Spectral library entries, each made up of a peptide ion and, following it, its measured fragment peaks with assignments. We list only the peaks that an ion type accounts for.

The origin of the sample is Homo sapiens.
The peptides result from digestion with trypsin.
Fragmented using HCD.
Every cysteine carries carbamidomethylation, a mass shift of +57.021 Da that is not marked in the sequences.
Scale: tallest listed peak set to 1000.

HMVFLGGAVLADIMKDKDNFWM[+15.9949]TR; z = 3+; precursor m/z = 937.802
(110.072, 458) "imm. H"
(120.081, 91) "imm. F"
(159.092, 56) "imm. W"
(175.119, 76) "y1"
(241.112, 177) "a2"
(269.106, 1000) "b2"
(300.154, 43) "internal-LAD"
(350.164, 414) "b3-H2O"
(368.175, 361) "b3"
(378.185, 42) "internal-MVF"
(487.247, 44) "a4"
(515.244, 203) "b4"
(600.335, 67) "a5"
(628.328, 169) "b5"
(678.821, 44) "y10++"
(685.349, 52) "b6"
(800.883, 60) "y12++"
(806.394, 82) "y6-CH4SO"
(813.406, 93) "b8"
(870.391, 148) "y6"
(912.475, 105) "b9"
(916.467, 145) "precursor-CH4SO+++"
(932.130, 95) "precursor-NH3+++"
(1035.509, 42) "y17++"
(1049.519, 57) "y8-CH4SO"
(1060.537, 123) "y19-CH4SO++"
(1092.535, 251) "y19++"
(1113.516, 86) "y8"
(1117.070, 62) "y20-CH4SO++"
(1149.073, 106) "y20++"
(1164.545, 67) "y9-CH4SO"
(1211.624, 79) "b12"
(1222.616, 230) "y21++"
(1228.541, 96) "y9"
(1272.150, 302) "y22++"
(1292.643, 45) "y10-CH4SO"
(1337.674, 78) "y23++"
(1338.166, 147) "y23++ iso1"
(1356.635, 59) "y10"
(1487.675, 50) "y11"
Certainty: 99%

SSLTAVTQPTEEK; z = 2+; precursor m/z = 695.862
(147.078, 47) "a2"
(147.114, 56) "y1"
(173.094, 72) "internal-TA"
(175.073, 96) "b2"
(187.145, 53) "internal-LT-CO"
(201.124, 39) "internal-SL"
(215.140, 92) "internal-LT"
(258.146, 48) "y2-H2O"
(270.147, 391) "b3-H2O"
(276.156, 55) "y2"
(288.156, 47) "b3"
(328.153, 49) "internal-PTE"
(371.195, 198) "b4-H2O"
(373.209, 45) "internal-SLTA"
(389.206, 188) "b4"
(442.232, 326) "b5-H2O"
(460.242, 72) "b5"
(559.306, 68) "b6"
(603.303, 998) "y5"
(713.350, 72) "y6-H2O"
(714.333, 113) "y6-NH3"
(832.410, 1000) "y7"
(931.480, 628) "y8"
(1002.521, 560) "y9"
(1103.565, 723) "y10"
Certainty: 99%